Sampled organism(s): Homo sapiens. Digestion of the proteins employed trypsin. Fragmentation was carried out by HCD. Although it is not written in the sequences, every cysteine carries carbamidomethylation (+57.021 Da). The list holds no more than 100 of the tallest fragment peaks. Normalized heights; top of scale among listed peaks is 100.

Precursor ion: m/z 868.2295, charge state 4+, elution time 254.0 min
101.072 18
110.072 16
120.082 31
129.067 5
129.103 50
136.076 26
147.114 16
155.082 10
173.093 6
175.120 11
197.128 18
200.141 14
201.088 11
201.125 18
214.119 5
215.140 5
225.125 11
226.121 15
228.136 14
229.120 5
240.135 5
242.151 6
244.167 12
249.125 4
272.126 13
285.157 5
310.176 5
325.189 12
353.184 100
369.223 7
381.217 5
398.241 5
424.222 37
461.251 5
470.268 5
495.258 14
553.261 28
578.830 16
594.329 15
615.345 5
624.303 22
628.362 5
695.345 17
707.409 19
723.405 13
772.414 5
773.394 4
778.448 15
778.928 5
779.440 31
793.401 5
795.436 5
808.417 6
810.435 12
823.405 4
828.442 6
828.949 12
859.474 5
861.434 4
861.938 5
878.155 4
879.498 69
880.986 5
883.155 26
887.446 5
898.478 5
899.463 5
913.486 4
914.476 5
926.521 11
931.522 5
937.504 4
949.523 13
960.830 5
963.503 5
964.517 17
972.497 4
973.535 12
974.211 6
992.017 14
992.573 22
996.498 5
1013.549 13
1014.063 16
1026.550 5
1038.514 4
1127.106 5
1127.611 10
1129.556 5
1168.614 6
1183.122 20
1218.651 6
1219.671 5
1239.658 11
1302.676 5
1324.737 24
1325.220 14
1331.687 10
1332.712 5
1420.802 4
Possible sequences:
- [Gln->pyro-Glu]-QLQAEAAKPPSLNIVEAAVHAENLITALVNAYK 0.99
Theoretical neutral mass: 3468.8617 Da; Mass error: +7.8 ppm; Cleavages seen: 22 of 32; Protein's organism: Homo sapiens
Peak identities:
imm. Q: 101.072
imm. H: 110.072
y1-18: 129.103
imm. Y: 136.076
y1: 147.114
int. TA-18: 155.082
int. TA: 173.093
a2: 197.128
int. AK: 200.141
int. AE: 201.088
int. SL: 201.125
int. VN: 214.119
int. IT: 215.140
b2: 225.125
int. LN: 228.136
int. VE: 229.120
int. LQ: 242.151
int. AEA: 272.126
int. VNA: 285.157
y2: 310.176
a3: 325.189
b3: 353.184
y3: 381.217
int. ALVN: 398.241
b4: 424.222
y4: 495.258
b5: 553.261
y5: 594.329
b6: 624.303
b7: 695.345
y6: 707.409
b15(2+): 772.414
y7: 778.448
y14(2+): 778.928
b16-17(2+): 828.442
y8: 879.498
y25(3+): 883.155
b18-17(2+): 899.463
y27(3+): 949.523
y9: 992.573
y19(2+): 1013.549
y21(2+): 1127.106
y21(2+) M+1: 1127.611
b23(2+): 1183.122
y23-17(2+): 1218.651
b24(2+): 1239.658
b13: 1331.687